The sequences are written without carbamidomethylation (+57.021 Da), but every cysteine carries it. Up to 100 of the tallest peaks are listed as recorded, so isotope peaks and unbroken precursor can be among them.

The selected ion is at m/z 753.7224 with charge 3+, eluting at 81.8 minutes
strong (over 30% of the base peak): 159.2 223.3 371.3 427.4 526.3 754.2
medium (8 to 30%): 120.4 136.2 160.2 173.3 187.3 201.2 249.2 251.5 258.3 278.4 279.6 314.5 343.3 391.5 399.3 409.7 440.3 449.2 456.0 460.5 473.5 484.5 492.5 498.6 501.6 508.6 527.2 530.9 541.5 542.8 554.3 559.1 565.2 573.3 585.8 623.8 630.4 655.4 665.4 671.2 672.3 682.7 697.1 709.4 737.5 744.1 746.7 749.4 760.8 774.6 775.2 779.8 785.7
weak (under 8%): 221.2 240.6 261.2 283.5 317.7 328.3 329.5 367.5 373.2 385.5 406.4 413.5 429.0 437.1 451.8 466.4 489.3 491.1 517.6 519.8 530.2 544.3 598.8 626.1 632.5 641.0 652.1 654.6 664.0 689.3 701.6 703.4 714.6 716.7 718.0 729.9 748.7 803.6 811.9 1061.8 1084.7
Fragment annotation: imm F (120.4), imm Y (136.2), a2 (159.2), b2 (187.3), b3 (258.3), y2 (278.4), b4 (371.3), y3 (391.5), b5 (484.5), y4 (554.3), b13^2 (565.2), y11^2 (630.4), y5 (655.4), y13^2 (716.7)
Ranked matches:
* SVAILTSGVTAGAAEEFTYIMK (99%)
Chemical formula: C101H163N23O33S; Calculated mass: 2258.1504 Da; Cleavages seen: 11 of 21; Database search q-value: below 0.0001; Protein: Retinol-binding protein 3 (Rbp3, P49194); Residues: 1136-1157; Organism: Mus musculus; Order not shown by the fragments: S1-V2, T6-V9, T10-A11, G12-A13, A14-F17, M21-K22

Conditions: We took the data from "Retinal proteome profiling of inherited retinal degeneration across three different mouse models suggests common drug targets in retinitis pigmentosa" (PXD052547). Species: Mus musculus. Conditions of this sample: material: retina; genotype: RhoP23H/WT heterozygous; health: retinitis pigmentosa model (autosomal dominant). Proteolytic enzyme: trypsin. Tandem mass spectra were obtained on Orbitrap Fusion Lumos by means of HCD fragmentation. Fragments were measured at unit resolution, so match them within 0.5 m/z.